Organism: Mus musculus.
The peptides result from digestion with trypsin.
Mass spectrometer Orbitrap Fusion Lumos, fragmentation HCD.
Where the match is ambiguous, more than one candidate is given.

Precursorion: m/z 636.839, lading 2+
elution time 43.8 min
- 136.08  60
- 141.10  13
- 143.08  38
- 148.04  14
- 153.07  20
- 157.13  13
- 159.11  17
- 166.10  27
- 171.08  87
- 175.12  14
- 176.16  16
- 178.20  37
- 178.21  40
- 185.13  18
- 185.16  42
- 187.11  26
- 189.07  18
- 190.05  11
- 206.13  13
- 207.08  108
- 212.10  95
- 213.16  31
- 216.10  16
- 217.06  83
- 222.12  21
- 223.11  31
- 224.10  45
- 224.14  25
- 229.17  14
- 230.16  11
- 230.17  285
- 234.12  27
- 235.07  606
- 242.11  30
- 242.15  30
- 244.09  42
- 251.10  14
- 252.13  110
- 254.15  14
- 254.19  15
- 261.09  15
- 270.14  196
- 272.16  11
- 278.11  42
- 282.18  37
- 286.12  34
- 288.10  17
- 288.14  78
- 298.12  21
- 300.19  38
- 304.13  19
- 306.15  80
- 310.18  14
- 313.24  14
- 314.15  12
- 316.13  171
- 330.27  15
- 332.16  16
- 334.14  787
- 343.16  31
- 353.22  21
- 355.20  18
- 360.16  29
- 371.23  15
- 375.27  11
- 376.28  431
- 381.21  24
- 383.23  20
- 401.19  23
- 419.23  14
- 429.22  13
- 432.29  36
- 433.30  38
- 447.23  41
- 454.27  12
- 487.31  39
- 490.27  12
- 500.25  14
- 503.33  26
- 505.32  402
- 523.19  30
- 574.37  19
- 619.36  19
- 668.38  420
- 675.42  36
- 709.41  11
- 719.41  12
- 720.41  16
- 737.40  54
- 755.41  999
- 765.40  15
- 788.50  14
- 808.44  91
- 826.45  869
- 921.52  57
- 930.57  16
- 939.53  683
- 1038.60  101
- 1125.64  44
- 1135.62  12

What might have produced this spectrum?
M(+15.99)SVLASYEK(+229.16)
Chance of being right: 0.99

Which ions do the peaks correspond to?
y4 755.41, y5 826.45, b3 334.14, y6 939.53, b2 235.07, y1 376.28, y3 668.38, y2 505.32, whole tag 230.17, b3-CH4SO 270.14, b3-H2O 316.13, a2 207.08, y7 1038.60, y5-H2O 808.44, b2-CH4SO 171.08, b2-H2O 217.06, a3 306.15, imm. Y 136.08, y6-H2O 921.52, y4-H2O 737.40, y8 1125.64, internal VL-CO 185.16, b4 447.23, y2-H2O 487.31, internal SVL 300.19, internal SVL-H2O 282.18, internal VL 213.16, internal SY-CO 223.11, internal SV 187.11, b4-CH4SO 383.23, internal LA 185.13, internal SV-CO 159.11, internal SVLA 371.23, internal SY 251.10, internal LAS-H2O 254.15, b5-H2O 500.25, a4 419.23, internal LA-CO 157.13, b4-H2O 429.22, b5-CH4SO 454.27, internal LAS 272.16